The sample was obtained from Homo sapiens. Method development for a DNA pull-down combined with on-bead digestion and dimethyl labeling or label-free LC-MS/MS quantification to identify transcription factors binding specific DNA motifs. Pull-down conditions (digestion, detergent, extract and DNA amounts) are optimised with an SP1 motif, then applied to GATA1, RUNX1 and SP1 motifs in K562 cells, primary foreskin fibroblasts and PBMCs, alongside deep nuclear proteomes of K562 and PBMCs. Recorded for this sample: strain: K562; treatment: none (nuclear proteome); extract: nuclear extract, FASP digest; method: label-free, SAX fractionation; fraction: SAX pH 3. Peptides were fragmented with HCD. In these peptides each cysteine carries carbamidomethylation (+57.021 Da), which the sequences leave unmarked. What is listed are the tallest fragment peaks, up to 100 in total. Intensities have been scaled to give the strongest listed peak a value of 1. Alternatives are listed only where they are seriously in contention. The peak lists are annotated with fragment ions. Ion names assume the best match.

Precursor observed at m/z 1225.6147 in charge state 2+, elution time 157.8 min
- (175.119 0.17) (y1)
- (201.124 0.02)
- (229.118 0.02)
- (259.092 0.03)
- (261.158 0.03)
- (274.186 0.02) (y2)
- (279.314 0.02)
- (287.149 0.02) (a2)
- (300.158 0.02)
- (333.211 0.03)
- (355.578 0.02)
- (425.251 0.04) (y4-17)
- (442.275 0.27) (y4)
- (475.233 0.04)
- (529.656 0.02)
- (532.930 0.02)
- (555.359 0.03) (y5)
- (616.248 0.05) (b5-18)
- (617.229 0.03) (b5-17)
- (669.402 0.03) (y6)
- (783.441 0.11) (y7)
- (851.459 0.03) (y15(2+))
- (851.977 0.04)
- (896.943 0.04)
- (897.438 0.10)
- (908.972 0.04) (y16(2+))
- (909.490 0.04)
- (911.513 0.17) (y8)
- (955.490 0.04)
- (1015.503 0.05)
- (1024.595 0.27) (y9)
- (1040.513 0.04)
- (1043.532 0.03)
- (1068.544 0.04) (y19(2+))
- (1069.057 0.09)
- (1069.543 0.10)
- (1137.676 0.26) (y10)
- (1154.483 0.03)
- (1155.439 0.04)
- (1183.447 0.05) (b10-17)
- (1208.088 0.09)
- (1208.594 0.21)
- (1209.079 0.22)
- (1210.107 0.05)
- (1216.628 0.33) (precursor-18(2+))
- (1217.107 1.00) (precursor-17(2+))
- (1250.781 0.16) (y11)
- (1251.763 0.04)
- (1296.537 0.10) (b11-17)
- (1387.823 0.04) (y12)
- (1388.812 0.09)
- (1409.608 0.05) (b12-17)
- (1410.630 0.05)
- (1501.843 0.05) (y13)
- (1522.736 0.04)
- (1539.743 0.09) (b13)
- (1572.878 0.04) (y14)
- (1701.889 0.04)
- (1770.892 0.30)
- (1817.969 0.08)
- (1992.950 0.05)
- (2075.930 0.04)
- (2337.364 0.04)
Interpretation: QWGFDDEANHLLLQNNLPAVR
Probability: 99%
Elemental formula: C109H164N32O33; Theoretical neutral mass: 2449.2139 Da; Precursor mass error: +0.4 ppm; Matched intensity: 61%; Observed mass: 2449.215 Da